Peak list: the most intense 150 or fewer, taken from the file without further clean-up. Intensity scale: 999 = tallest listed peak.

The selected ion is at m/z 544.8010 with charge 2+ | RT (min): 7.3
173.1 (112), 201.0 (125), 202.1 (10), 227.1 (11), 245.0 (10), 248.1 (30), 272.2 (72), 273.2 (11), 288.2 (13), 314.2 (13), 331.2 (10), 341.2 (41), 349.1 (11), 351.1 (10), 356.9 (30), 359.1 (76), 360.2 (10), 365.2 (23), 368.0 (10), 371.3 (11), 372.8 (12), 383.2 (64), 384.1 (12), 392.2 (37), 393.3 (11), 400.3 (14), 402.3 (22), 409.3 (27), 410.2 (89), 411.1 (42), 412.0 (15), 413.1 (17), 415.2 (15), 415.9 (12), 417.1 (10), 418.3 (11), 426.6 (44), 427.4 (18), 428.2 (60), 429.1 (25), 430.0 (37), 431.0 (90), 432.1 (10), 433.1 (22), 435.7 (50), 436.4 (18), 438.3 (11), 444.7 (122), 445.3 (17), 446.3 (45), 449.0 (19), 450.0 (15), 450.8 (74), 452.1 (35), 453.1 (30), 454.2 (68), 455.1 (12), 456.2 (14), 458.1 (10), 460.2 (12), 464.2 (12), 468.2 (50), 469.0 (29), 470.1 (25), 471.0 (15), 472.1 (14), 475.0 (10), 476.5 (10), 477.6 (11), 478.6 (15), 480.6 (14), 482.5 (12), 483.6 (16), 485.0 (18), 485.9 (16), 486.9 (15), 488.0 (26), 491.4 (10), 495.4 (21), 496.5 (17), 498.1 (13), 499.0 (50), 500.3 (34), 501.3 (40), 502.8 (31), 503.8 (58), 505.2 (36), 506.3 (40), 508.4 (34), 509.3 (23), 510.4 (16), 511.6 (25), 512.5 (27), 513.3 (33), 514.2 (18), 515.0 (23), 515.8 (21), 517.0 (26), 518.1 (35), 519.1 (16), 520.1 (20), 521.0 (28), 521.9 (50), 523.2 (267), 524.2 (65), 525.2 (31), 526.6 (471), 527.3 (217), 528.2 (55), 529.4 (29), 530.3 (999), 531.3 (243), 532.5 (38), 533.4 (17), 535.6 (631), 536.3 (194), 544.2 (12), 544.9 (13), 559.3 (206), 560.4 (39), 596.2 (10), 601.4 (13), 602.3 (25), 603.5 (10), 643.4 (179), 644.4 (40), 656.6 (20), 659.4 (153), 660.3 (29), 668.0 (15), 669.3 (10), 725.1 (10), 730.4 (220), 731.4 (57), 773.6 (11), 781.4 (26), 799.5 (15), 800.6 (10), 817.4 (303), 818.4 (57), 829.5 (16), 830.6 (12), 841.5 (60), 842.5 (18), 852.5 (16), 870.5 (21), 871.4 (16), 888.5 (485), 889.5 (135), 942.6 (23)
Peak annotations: 535.6 is prec-H2O++; 888.5 is y7; 730.4 is b6; 889.5 is y7 13C; 201.0 is b2; 444.7 is y7++; 173.1 is a2; 359.1 is y3; 731.4 is b6 13C; 341.2 is y3-H2O; 870.5 is y7-H2O; 360.2 is y3 13C
Sequence: TVDEREVLK, probability 98%
Modifications: none
Backbone bonds with an ion: 2 of 8
Species: Mus musculus
Neutral mass: 1087.587 Da

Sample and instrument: Species: Mus musculus. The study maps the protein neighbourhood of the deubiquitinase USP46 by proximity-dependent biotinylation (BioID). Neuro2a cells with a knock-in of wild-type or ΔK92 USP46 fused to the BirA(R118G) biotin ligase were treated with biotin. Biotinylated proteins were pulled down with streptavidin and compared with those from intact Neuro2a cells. Recorded for this sample: strain: Neuro2a; material: cells; treatment: biotin; extract: streptavidin pull-down, SDS-PAGE gel slice, in-gel trypsin digest; method: nanoLC C18, LTQ-Orbitrap Velos Pro, data-dependent CID. The protease used was trypsin. Expect fragment mass errors of up to 0.5 m/z.